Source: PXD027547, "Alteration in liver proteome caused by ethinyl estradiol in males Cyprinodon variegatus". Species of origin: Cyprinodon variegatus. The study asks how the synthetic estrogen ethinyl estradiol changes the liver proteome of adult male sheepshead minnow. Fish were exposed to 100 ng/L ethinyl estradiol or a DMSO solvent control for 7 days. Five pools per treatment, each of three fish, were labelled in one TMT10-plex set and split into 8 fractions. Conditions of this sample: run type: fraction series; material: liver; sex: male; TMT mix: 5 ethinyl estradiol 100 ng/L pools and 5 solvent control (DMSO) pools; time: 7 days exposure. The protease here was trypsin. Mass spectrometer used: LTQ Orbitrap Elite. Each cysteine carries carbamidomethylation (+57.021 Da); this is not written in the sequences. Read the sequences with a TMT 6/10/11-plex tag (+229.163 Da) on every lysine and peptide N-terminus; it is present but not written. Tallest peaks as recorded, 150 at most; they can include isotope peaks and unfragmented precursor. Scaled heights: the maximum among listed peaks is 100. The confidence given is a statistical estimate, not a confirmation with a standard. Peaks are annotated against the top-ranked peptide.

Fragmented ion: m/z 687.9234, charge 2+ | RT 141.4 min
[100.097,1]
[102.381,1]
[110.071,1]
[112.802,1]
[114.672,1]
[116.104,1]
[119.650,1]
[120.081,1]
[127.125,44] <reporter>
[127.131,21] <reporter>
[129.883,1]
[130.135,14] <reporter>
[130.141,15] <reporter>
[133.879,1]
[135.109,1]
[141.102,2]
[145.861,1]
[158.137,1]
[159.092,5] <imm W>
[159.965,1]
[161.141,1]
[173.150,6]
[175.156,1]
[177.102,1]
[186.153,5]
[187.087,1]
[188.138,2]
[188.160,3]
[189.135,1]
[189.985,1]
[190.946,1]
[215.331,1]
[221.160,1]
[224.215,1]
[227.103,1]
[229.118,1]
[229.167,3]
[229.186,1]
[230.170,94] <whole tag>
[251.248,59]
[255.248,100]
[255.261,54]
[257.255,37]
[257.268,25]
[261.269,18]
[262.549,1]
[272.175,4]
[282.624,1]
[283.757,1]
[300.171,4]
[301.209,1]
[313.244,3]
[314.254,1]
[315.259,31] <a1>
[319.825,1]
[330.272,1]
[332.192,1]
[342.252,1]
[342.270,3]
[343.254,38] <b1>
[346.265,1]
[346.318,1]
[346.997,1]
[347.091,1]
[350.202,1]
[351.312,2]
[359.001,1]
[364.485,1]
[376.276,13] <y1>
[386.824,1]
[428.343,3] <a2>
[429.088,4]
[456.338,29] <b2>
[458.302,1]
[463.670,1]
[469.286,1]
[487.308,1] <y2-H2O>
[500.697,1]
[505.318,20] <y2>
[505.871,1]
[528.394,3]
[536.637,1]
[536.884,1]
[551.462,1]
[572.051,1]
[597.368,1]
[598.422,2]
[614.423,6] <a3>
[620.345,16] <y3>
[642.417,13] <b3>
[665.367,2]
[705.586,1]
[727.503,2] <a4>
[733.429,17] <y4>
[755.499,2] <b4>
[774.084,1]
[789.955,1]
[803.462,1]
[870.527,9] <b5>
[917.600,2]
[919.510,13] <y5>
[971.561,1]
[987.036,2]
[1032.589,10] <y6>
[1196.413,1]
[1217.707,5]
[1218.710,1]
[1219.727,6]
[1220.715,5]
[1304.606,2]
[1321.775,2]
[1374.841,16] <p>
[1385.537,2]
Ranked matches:
  ILWIDEK [very high, 99%]
Mods: only the fixed ones | Calculated mass: 1373.8324 Da | Precursor mass error: -0.1 ppm | Bonds covered: 6 of 6 | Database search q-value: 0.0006